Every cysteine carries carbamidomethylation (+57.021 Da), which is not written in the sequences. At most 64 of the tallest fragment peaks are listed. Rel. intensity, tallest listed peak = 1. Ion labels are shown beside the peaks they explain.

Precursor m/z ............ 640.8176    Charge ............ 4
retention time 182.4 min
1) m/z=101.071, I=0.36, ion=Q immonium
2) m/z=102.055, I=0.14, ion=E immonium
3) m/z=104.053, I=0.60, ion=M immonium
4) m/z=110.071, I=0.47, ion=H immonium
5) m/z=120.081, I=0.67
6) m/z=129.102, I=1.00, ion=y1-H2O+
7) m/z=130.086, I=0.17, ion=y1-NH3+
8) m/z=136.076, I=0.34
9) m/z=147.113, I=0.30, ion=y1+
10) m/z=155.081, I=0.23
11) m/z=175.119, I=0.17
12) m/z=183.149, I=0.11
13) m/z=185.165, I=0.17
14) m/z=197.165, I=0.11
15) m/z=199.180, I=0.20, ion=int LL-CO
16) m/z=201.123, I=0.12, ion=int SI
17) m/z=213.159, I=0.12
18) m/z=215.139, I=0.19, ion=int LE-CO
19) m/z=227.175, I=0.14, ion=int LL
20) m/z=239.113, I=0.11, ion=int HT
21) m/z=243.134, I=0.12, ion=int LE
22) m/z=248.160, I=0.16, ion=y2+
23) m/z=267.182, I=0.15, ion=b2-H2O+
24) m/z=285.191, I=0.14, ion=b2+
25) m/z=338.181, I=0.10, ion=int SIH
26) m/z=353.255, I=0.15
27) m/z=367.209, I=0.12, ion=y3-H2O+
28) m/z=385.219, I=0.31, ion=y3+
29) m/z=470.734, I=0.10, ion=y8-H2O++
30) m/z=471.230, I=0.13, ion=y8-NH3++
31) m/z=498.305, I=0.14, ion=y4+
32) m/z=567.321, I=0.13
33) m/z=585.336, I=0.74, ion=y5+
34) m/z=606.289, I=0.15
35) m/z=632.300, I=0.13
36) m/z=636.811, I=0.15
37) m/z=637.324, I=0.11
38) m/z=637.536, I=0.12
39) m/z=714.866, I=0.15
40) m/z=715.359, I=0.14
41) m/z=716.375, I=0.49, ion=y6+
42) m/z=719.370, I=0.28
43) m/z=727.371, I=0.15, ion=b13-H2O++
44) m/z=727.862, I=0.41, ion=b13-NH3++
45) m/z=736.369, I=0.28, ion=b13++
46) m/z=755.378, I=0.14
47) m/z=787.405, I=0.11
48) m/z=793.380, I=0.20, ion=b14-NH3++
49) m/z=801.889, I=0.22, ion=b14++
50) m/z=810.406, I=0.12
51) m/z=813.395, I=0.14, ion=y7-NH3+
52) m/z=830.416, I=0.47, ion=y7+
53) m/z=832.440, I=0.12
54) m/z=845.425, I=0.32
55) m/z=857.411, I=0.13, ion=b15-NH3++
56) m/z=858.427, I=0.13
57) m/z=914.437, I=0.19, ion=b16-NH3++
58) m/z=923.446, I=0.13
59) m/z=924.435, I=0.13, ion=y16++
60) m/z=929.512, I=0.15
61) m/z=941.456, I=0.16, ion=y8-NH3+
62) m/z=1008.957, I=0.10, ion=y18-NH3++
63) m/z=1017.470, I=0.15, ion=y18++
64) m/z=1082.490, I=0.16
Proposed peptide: (+43.01)-KLLEGEESRLESGMQNMSIHTK (99%)
Elemental formula: C105H178N32O38S2
Matched intensity: 66%
Bonds covered: 12 of 21
From protein: Keratin, type II cytoskeletal 8 (KRT8, P05787)
Protein positions: 393-414
Protein's organism: Homo sapiens
Order not fixed by the main ion series: K1-L2, L3-E4, G5-E6, E7-G13

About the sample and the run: The sample was obtained from Homo sapiens. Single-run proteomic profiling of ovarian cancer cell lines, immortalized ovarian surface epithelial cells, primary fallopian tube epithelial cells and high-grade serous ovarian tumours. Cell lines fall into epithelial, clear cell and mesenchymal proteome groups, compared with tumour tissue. The sample: material: cell line; strain: OVCA433. Cleaved with trypsin. Fragmentation was carried out by HCD.